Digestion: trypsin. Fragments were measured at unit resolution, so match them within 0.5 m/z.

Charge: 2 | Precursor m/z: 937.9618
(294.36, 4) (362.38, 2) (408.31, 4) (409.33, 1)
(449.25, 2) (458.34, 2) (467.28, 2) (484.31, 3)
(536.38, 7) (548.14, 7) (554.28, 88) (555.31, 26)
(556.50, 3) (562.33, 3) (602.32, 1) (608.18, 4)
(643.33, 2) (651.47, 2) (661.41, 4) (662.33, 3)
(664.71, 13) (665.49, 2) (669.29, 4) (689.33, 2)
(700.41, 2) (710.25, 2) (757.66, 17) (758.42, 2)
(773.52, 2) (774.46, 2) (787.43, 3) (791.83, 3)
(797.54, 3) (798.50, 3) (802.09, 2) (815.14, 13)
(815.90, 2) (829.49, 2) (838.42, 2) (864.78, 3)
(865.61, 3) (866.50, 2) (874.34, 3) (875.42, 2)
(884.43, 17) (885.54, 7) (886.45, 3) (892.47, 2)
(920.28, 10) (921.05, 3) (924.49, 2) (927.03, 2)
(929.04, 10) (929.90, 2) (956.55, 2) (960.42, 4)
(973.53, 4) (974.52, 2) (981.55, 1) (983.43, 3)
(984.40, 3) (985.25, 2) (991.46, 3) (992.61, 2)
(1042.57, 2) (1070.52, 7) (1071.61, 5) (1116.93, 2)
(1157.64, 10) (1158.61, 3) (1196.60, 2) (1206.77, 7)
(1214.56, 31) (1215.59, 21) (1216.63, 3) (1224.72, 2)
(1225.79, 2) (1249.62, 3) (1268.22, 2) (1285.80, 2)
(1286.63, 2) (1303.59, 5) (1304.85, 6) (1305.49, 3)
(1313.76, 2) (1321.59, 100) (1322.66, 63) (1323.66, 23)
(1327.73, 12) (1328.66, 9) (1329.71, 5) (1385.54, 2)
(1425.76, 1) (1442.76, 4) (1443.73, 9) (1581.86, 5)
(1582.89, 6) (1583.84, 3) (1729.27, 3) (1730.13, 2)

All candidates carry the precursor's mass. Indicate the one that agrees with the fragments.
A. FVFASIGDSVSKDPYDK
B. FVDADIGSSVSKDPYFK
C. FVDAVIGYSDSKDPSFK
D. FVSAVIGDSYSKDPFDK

Pick B, FVDADIGSSVSKDPYFK. Matching b and y ions: 7 for A, 27 for B, 10 for C and 4 for D.

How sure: very strong, 99%
Marked peaks: 554.28 -> y4; 669.29 -> y5; 797.54 -> y6; 884.43 -> y7; 983.43 -> y8; 1070.52 -> y9; 1157.64 -> y10; 1214.56 -> y11; 1327.73 -> y12; 664.71 -> y12^2; 1442.76 -> y13; 757.66 -> y14^2; 815.14 -> y15^2; 548.14 -> b5; 892.47 -> b9; 991.46 -> b10; 1321.59 -> b13; 1581.86 -> b15; 643.33 -> b6-H2O; 787.43 -> b8-H2O; 874.34 -> b9-H2O; 973.53 -> b10-H2O; 1303.59 -> b13-H2O; 929.04 -> precursor-H2O^2; 555.31 -> y4+i; 875.42 -> b9-H2O+i; 885.54 -> y7+i; 974.52 -> b10-H2O+i; 992.61 -> b10+i; 1071.61 -> y9+i; 1158.61 -> y10+i; 1215.59 -> y11+i; 1322.66 -> b13+i; 1328.66 -> y12+i; 1582.89 -> b15+i